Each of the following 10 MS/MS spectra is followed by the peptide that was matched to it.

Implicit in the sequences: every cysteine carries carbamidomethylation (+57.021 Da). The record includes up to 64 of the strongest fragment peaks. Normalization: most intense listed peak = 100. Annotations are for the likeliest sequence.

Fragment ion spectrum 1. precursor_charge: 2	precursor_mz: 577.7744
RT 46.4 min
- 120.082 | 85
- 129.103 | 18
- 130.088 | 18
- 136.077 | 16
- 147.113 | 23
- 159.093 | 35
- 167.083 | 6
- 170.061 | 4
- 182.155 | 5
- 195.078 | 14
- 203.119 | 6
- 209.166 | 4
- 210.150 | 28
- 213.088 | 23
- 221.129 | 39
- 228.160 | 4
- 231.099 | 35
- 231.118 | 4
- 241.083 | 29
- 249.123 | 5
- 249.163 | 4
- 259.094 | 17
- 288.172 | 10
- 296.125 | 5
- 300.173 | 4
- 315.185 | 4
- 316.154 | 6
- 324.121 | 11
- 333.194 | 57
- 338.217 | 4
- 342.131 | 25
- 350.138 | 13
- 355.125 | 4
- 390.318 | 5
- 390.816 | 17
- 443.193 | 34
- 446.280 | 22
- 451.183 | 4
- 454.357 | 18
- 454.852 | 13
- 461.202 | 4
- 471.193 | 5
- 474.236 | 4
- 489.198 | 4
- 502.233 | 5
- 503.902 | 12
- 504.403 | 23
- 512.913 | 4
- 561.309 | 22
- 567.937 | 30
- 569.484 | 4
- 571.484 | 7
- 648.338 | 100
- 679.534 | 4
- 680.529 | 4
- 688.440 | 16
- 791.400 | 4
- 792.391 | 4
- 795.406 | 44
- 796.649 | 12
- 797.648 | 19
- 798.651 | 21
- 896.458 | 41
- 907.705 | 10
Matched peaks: 147.113 is y(1), 333.194 is y(2), 446.280 is y(3), 561.309 is y(4), 648.338 is y(5), 795.406 is y(6), 896.458 is y(7), 259.094 is b(2), 129.103 is y(1)-H2O, 130.088 is y(1)-NH3, 315.185 is y(2)-H2O, 241.083 is b(2)-H2O, 342.131 is b(3)-H2O, 489.198 is b(4)-H2O, 231.099 is a(2), 221.129 is internal-TF-CO, 249.123 is internal-TF, 300.173 is internal-LW, 316.154 is internal-SDL, 350.138 is internal-FSD, 451.183 is internal-TFSD, 502.233 is internal-SDLW, 120.082 is immonium F, 159.093 is immonium W
Possible peptides:
* Q[Deamidated]ETFSDLWK, probability 0.99
Molecular formula: C53H75N11O18
Protein: Cellular tumor antigen p53 (TP53, P04637)
Organism: Homo sapiens

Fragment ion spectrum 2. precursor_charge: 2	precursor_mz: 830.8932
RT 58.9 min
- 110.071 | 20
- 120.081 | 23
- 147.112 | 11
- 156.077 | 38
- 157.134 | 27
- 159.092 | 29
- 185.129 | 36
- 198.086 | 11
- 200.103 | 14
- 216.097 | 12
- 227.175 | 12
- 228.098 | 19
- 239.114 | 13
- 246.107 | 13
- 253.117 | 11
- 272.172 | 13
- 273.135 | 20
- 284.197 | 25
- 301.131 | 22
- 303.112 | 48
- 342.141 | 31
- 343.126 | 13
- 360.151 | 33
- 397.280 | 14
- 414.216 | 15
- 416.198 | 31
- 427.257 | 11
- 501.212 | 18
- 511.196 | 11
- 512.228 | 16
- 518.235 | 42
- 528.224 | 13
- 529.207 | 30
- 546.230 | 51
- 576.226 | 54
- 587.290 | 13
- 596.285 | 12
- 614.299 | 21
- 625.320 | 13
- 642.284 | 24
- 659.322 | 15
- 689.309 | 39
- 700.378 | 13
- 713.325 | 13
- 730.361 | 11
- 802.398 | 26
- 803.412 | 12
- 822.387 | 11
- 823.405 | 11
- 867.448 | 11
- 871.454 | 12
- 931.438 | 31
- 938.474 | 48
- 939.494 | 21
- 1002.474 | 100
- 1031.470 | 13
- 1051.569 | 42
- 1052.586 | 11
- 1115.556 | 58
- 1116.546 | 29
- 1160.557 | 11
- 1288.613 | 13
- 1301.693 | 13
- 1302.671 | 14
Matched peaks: 156.077 is y(1), 303.112 is y(2), 416.198 is y(3), 576.226 is y(4), 689.309 is y(5), 802.398 is y(6), 931.438 is y(7), 1002.474 is y(8), 1115.556 is y(9), 246.107 is b(3), 360.151 is b(4), 546.230 is b(5), 659.322 is b(6), 730.361 is b(7), 239.114 is y(2)-CH4SO, 512.228 is y(4)-CH4SO, 938.474 is y(8)-CH4SO, 228.098 is b(3)-H2O, 342.141 is b(4)-H2O, 343.126 is b(4)-NH3, 528.224 is b(5)-H2O, 529.207 is b(5)-NH3, 642.284 is b(6)-NH3, 713.325 is b(7)-NH3, 518.235 is a(5), 822.387 is precursor-NH3^2+, 157.134 is internal-LA-CO, 185.129 is internal-LA, 198.086 is internal-TN-H2O, 216.097 is internal-TN, 227.175 is internal-IL, 273.135 is internal-NW-CO, 301.131 is internal-NW, 414.216 is internal-NWL, 427.257 is internal-LAEI, 110.071 is immonium H, 159.092 is immonium W
Possible peptides:
* SGTNWLAEILCLM[Oxidation]H, probability 0.99
Molecular formula: C72H113N19O22S2
Protein: Sulfotransferase 2A1 (SULT2A1, Q06520)
Organism: Homo sapiens

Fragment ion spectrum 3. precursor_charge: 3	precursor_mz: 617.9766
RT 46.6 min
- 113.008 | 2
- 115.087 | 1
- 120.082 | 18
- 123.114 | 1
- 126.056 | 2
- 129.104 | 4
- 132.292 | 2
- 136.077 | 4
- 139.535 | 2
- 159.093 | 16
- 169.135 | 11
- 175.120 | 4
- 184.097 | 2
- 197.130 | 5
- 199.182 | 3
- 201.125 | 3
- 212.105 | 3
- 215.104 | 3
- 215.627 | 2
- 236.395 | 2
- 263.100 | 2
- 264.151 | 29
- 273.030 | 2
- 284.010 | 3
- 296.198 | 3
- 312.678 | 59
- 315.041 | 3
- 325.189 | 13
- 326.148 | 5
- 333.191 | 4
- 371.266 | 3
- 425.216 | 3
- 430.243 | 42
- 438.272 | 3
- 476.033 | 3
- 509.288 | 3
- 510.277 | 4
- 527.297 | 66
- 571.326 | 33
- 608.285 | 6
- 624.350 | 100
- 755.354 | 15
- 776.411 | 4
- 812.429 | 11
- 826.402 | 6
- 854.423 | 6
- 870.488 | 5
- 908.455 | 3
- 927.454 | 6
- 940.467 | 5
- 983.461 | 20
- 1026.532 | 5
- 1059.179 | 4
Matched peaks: 175.120 is y(1), 333.191 is y(3), 430.243 is y(4), 215.627 is y(4)^2+, 527.297 is y(5), 264.151 is y(5)^2+, 624.350 is y(6), 312.678 is y(6)^2+, 812.429 is y(8), 927.454 is y(9), 1026.532 is y(10), 826.402 is b(6), 509.288 is y(5)-H2O, 510.277 is y(5)-NH3, 169.135 is internal-PV-CO, 197.130 is internal-PV, 215.104 is internal-VD, 325.189 is internal-PVQ, 438.272 is internal-PVQL, 159.093 is immonium W
Possible peptides:
* [Acetyl]-CPVQLWVDSTPPPGTR, probability 0.99
Molecular formula: C82H126N22O25S
Protein: Cellular tumor antigen p53 (TP53, P04637)
Organism: Homo sapiens

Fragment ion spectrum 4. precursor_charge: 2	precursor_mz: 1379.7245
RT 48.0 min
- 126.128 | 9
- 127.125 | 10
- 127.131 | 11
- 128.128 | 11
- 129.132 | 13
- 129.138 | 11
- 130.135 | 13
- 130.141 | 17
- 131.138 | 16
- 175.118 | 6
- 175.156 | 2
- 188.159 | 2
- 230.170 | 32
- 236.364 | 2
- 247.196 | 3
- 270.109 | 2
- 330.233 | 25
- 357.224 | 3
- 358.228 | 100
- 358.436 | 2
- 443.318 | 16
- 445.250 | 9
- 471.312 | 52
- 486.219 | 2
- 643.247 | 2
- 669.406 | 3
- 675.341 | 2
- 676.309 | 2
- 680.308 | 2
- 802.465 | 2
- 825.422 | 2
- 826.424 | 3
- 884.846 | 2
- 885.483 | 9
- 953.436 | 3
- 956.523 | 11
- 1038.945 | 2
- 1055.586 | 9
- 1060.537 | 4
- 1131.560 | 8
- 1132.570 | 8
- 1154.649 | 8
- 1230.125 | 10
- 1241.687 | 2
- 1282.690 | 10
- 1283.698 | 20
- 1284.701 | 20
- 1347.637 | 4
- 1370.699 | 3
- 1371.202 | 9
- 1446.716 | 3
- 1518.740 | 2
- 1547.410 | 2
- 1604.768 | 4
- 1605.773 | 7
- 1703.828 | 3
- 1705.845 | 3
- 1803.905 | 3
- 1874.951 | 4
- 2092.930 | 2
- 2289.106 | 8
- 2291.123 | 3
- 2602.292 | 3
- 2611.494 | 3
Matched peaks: 175.118 is y(1), 445.250 is y(4), 675.341 is y(6), 1060.537 is y(11), 1131.560 is y(12), 1347.637 is y(14), 1446.716 is y(15), 1604.768 is y(17), 1703.828 is y(18), 669.406 is b(6), 885.483 is b(8), 956.523 is b(9), 1055.586 is b(10), 1154.649 is b(11), 1241.687 is b(12), 1370.699 is precursor-H2O^2+, 1371.202 is precursor-NH3^2+, 1132.570 is y(12) 13C, 1605.773 is y(17) 13C
Possible peptides:
* TKQLPTSEAVVSAVSEAGASGITEAQAR, probability 0.90
Molecular formula: C115H196N34O44
Protein: SUN domain-containing protein 1 (SUN1, O94901)
Organism: Homo sapiens

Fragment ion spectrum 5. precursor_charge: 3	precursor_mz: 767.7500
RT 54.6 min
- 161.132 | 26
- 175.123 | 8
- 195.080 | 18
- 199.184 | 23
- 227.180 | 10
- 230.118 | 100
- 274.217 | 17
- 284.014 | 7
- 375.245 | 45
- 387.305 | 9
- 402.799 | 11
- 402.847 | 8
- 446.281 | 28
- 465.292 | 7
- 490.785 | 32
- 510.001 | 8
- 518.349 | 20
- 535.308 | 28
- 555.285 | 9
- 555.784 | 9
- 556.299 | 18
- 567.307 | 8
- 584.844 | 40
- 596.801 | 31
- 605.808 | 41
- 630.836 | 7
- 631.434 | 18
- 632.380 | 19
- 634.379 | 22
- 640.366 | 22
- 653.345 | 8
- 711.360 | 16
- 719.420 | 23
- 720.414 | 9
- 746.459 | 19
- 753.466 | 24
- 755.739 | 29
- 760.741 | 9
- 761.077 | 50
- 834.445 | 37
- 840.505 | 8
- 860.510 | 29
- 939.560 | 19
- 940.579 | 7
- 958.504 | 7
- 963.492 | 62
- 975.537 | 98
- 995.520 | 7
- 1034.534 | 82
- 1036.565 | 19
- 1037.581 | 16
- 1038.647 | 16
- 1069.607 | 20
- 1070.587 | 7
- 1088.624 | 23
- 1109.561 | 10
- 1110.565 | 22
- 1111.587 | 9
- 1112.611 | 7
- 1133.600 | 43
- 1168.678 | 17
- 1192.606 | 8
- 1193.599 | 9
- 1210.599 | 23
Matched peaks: 175.123 is y(1), 375.245 is y(3), 446.281 is y(4), 632.380 is y(6), 719.420 is y(7), 834.445 is y(8), 963.492 is y(9), 1034.534 is y(10), 1133.600 is y(11), 567.307 is y(11)^2+, 230.118 is b(2), 753.466 is b(7), 1069.607 is b(11), 1168.678 is b(12)
Possible peptides:
* TQPVTIITSGAVVAEDSSVASLR, probability 0.90
Molecular formula: C98H169N27O36
Protein: Zinc finger protein 76 (ZNF76, P36508)
Organism: Homo sapiens

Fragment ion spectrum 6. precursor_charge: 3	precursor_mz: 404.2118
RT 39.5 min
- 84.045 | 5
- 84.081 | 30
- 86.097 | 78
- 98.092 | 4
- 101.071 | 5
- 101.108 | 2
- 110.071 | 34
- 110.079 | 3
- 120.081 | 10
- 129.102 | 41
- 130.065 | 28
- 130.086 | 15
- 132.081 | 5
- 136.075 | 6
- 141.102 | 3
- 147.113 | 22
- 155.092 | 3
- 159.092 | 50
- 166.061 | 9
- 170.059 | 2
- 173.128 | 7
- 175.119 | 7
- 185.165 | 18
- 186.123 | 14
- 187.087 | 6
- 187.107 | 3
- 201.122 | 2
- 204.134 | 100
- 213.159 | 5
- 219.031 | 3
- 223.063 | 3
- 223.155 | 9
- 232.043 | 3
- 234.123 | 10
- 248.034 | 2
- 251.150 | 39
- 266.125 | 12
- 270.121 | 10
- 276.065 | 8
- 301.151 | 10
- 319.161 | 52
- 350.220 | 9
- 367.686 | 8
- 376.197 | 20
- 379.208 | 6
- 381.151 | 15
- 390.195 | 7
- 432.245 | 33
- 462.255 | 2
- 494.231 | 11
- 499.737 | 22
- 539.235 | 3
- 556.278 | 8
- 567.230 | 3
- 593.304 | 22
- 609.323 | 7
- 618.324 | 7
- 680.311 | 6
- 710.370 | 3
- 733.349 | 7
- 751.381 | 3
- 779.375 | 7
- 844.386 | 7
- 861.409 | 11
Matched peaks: 147.113 is y(1), 204.134 is y(2), 319.161 is y(3), 432.245 is y(4), 618.324 is y(5), 733.349 is y(6), 861.409 is y(7), 499.737 is y(8)^2+, 556.278 is y(9)^2+, 213.159 is b(2), 350.220 is b(3), 593.304 is b(5), 779.375 is b(6), 390.195 is b(6)^2+, 129.102 is y(1)-H2O, 130.086 is y(1)-NH3, 186.123 is y(2)-H2O, 187.107 is y(2)-NH3, 301.151 is y(5)-NH3^2+, 844.386 is y(7)-NH3, 185.165 is a(2), 223.155 is internal-LH-CO, 251.150 is internal-LH, 266.125 is internal-HQ, 379.208 is internal-LHQ, 381.151 is internal-HQD, 567.230 is internal-HQDW, 84.045 is immonium Q-NH3, 84.081 is immonium K-NH3, 86.097 is immonium L/I, 101.071 is immonium Q, 101.108 is immonium K, 110.071 is immonium H, 159.092 is immonium W
Possible peptides:
* VLHQDWLN[Deamidated]GK, probability 0.99
Molecular formula: C55H83N15O16

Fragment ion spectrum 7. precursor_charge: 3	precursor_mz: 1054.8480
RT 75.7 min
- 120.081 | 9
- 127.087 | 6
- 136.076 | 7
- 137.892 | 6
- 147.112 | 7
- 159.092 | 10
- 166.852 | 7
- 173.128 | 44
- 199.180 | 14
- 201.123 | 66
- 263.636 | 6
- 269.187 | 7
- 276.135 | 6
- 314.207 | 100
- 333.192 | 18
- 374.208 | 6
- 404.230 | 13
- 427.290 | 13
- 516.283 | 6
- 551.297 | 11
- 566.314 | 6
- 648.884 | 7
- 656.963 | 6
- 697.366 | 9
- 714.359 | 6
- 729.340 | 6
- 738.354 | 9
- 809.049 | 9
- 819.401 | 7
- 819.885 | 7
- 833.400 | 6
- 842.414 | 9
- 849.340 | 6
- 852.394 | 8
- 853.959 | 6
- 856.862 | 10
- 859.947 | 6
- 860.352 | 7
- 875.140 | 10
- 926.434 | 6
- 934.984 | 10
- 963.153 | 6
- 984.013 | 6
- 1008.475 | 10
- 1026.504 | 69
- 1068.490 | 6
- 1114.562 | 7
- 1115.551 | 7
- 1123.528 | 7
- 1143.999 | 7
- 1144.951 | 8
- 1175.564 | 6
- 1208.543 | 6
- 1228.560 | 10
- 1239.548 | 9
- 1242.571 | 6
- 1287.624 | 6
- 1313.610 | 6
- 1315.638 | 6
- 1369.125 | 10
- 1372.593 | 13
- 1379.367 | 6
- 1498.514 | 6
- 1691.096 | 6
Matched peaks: 147.112 is y(1), 333.192 is y(2), 404.230 is y(3), 551.297 is y(4), 714.359 is y(5), 842.414 is y(7), 1026.504 is y(9), 1228.560 is y(11), 201.123 is b(2), 314.207 is b(3), 427.290 is b(4), 1123.528 is y(10)-H2O, 173.128 is a(2), 276.135 is internal-FQ, 374.208 is internal-PYL, 120.081 is immonium F, 136.076 is immonium Y, 159.092 is immonium W
Possible peptides:
* SLLICGWNEGRPYLFQSDPSGAYFAWK, probability 0.90
Molecular formula: C148H208N36O40S
Protein: Proteasome subunit alpha type-2 (PSMA2, P25787)
Organism: Homo sapiens

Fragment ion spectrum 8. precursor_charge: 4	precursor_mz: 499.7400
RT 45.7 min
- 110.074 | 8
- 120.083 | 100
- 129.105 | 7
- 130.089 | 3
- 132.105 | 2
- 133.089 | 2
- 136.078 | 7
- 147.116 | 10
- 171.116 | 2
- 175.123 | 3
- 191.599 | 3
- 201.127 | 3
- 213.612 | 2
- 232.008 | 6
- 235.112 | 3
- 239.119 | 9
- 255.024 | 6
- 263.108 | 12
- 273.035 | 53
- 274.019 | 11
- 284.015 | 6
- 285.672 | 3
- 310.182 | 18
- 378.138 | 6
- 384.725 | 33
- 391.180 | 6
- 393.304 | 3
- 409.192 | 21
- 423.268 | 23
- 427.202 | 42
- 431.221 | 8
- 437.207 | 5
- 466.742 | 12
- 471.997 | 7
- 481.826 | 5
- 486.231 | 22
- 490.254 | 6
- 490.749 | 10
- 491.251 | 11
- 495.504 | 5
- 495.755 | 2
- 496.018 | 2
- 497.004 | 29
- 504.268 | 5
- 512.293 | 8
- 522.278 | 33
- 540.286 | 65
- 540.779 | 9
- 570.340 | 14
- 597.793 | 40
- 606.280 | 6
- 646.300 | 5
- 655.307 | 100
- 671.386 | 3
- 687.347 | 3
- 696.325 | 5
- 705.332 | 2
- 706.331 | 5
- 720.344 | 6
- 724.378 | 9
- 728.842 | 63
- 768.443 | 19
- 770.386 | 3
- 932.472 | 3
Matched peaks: 724.378 is y(5), 431.221 is y(6)^2+, 932.472 is y(7), 466.742 is y(7)^2+, 597.793 is y(9)^2+, 655.307 is y(10)^2+, 437.207 is y(10)^3+, 728.842 is y(11)^2+, 486.231 is y(11)^3+, 239.119 is b(2), 427.202 is b(4), 540.286 is b(5), 646.300 is y(10)-H2O^2+, 409.192 is b(4)-H2O, 522.278 is b(5)-H2O, 512.293 is a(5), 201.127 is internal-SI, 235.112 is internal-FD-CO, 263.108 is internal-FD, 378.138 is internal-FDD, 110.074 is immonium H, 120.083 is immonium F, 136.078 is immonium Y
Possible peptides:
* HTTSIFDDFAHYEKRQ[Deamidated], probability 0.90
Molecular formula: C89H126N24O29

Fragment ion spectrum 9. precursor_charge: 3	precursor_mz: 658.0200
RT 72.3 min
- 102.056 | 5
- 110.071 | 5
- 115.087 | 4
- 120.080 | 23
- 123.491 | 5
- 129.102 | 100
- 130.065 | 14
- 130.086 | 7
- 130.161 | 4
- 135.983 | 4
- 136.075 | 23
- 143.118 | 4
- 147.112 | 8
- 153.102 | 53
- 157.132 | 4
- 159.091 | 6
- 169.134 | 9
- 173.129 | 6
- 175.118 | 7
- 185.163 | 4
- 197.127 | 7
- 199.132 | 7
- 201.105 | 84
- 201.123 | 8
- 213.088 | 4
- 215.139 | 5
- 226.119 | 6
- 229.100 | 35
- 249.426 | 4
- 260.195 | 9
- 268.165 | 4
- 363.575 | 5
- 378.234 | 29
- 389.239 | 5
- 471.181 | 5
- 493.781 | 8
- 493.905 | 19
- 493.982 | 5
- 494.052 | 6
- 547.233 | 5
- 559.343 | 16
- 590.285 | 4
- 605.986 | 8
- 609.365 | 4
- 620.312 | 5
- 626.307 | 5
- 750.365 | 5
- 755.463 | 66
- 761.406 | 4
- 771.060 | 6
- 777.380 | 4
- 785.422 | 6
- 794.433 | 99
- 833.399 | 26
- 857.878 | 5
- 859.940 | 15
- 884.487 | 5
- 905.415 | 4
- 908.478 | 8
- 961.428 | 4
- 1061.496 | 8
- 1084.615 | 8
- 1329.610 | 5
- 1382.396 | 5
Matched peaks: 147.112 is y(1), 260.195 is y(2), 389.239 is y(3), 559.343 is y(5), 755.463 is y(7), 378.234 is y(7)^2+, 1084.615 is y(10), 794.433 is y(14)^2+, 859.940 is y(15)^2+, 908.478 is y(16)^2+, 605.986 is y(16)^3+, 130.086 is y(1)-NH3, 785.422 is y(14)-H2O^2+, 129.102 is a(2), 169.134 is internal-VP-CO, 173.129 is internal-SL-CO, 197.127 is internal-VP, 201.105 is internal-PM-CO, 201.123 is internal-SL, 213.088 is internal-PD, 229.100 is internal-PM, 268.165 is internal-PVA, 102.056 is immonium E, 136.075 is immonium Y
Possible peptides:
* GVPMPDKYSLEPVAVELK, probability 0.99
Molecular formula: C90H146N20O27S
Protein: Phosphoglycerate kinase 1 (PGK1, P00558)
Organism: Homo sapiens

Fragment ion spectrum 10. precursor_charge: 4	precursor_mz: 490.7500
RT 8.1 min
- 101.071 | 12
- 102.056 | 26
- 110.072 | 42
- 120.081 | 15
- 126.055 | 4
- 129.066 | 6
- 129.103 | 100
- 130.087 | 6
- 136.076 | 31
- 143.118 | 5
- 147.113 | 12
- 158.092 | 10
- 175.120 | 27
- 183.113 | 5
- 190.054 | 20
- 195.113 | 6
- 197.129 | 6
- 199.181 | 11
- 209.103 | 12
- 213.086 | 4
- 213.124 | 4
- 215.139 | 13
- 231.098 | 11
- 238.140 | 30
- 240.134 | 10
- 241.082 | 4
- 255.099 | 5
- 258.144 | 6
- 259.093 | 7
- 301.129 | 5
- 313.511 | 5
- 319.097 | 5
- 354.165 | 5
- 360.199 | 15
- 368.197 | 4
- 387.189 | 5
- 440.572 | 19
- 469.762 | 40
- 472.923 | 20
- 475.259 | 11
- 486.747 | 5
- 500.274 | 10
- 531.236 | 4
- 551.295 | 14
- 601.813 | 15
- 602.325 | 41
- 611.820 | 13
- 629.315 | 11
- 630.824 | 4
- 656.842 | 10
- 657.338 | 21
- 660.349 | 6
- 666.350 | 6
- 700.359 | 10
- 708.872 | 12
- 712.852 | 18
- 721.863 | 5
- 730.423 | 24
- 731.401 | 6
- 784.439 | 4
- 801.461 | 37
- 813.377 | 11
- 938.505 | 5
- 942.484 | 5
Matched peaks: 175.120 is y(1), 360.199 is y(3), 602.325 is y(5), 730.423 is y(6), 801.461 is y(7), 938.505 is y(8), 469.762 is y(8)^2+, 313.511 is y(8)^3+, 551.295 is y(9)^2+, 601.813 is y(10)^2+, 666.350 is y(11)^2+, 258.144 is b(2), 387.189 is b(3), 500.274 is b(4), 629.315 is b(5), 158.092 is y(1)-NH3, 784.439 is y(7)-NH3, 657.338 is y(11)-H2O^2+, 721.863 is y(12)-H2O^2+, 240.134 is b(2)-H2O, 209.103 is internal-HA, 213.086 is internal-Q[Deamidated]T-H2O, 231.098 is internal-Q[Deamidated]T, 241.082 is internal-EE-H2O, 259.093 is internal-EE, 301.129 is internal-YH, 102.056 is immonium E, 110.072 is immonium H, 136.076 is immonium Y
Possible peptides:
* KEELEQ[Deamidated]TYHAKLENAR, probability 0.95
Molecular formula: C84H134N24O30
Protein: Lamin-B1 (LMNB1, P20700)
Organism: Homo sapiens

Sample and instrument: organism=Homo sapiens. Tandem mass spectra were obtained by HCD.